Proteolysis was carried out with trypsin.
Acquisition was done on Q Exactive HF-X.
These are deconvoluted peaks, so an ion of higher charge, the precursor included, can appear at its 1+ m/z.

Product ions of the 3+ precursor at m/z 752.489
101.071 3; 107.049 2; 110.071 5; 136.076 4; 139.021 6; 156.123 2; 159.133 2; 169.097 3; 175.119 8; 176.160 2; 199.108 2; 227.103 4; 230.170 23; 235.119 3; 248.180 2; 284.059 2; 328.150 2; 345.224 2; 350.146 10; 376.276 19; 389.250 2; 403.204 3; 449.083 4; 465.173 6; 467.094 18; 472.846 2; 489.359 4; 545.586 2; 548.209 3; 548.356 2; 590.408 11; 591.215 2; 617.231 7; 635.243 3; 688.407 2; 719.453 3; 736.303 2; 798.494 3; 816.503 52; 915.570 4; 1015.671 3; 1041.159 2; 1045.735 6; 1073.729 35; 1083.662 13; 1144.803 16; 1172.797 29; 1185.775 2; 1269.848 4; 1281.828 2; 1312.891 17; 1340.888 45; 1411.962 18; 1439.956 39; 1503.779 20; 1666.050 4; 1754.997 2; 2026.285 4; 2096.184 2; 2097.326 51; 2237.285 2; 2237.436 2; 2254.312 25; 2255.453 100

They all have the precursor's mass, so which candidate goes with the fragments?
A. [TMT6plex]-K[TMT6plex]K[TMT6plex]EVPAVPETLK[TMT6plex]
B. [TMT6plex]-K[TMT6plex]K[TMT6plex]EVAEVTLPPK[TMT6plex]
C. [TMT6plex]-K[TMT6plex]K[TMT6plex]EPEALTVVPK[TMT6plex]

It is A, [TMT6plex]-K[TMT6plex]K[TMT6plex]EVPAVPETLK[TMT6plex].

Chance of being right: 0.99
Fragment ions: 376.276 (y_1) | 489.359 (y_2) | 590.408 (y_3) | 719.453 (y_4) | 816.503 (y_5) | 915.570 (y_6) | 1083.662 (y_8) | 472.846 (b_2++) | 1073.729 (b_3) | 1172.797 (b_4) | 1269.848 (b_5) | 1340.888 (b_6) | 1439.956 (b_7) | 1666.050 (b_9) | 798.494 (y_5-H2O) | 1045.735 (a_3) | 1144.803 (a_4) | 1312.891 (a_6) | 1411.962 (a_7) | 2255.453 (parent) | 328.150 (internal PET) | 230.170 (whole tag)